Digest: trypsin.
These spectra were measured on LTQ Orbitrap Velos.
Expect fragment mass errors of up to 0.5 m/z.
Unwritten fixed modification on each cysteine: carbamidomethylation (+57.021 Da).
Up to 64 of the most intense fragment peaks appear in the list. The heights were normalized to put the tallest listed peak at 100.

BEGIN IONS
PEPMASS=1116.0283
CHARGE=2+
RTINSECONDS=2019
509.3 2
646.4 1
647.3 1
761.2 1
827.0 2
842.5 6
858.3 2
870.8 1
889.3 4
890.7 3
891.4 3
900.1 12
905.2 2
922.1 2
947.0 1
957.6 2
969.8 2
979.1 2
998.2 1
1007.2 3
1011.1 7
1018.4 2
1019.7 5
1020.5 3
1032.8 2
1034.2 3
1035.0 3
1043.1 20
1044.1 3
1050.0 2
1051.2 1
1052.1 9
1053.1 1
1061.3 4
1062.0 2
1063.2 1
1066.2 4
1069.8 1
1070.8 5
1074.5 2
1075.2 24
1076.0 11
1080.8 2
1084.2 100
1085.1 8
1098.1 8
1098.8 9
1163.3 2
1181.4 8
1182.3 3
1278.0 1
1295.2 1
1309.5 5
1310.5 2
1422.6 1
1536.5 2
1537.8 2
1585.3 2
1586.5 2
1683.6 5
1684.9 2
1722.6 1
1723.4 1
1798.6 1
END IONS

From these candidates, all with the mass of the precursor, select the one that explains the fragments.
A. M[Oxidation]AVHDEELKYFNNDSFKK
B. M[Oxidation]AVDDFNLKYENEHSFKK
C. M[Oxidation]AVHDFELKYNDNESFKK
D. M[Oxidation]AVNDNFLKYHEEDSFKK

(B)

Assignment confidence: 99%
Peak assignments:
509.3 → y4
842.5 → y13 2+
889.3 → y7
900.1 → y14 2+
957.6 → y15 2+
1007.2 → y16 2+
1018.4 → y8
1181.4 → y9
1182.3 → y9 isotope
1309.5 → y10
1310.5 → y10 isotope
1536.5 → y12
1683.6 → y13